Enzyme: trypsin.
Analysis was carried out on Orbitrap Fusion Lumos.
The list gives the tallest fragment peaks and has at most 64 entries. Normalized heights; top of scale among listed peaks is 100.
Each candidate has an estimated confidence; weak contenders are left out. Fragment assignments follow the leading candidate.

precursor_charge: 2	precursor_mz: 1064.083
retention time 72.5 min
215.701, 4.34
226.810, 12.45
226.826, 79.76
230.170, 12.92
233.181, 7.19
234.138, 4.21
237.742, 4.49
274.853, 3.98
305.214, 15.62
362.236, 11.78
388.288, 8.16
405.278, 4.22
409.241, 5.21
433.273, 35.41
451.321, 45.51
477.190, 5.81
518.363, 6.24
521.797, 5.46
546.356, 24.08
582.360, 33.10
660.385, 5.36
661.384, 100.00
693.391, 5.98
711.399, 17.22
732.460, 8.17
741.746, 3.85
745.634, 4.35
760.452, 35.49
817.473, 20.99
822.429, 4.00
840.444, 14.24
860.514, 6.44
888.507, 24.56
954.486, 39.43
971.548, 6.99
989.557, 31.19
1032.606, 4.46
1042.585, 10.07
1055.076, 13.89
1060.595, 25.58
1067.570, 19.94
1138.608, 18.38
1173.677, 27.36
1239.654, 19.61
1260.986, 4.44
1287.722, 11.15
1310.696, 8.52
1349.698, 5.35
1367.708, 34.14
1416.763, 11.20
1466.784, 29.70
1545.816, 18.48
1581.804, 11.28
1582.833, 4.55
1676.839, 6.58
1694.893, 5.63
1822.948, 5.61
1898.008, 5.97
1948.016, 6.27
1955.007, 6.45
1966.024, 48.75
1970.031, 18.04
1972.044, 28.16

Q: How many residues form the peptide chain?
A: It has 15 residues.

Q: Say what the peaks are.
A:
451.321	y1 +K(+304.21)
582.360	y2 +M
711.399	y3 +E
840.444	y4 +E
954.486	y5 +N
1067.570	y6 +I
1138.608	y7 +A
1239.654	y8 +T
1310.696	y9 +A
1367.708	y10 +G
1466.784	y11 +V
1581.804	y12 +D
1694.893	y13 +L
362.236	b1 +(+304.21)-G
433.273	b2 +A
546.356	b3 +L
661.384	b4 +D
760.452	b5 +V
817.473	b6 +G
888.507	b7 +A
989.557	b8 +T
1060.595	b9 +A
1173.677	b10 +I
1287.722	b11 +N
1416.763	b12 +E
1545.816	b13 +E
1676.839	b14 +M
693.391	y3-H2O
822.429	y4-H2O
1349.698	y10-H2O
971.548	b8-H2O
1042.585	b9-H2O
405.278	a2
518.363	a3
732.460	a5
860.514	a7
1032.606	a9
1055.076	parent-H2O++
305.214	cleaved tag

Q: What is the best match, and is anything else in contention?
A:
1. (+304.21)-GALDVGATAINEEMK(+304.21): 0.99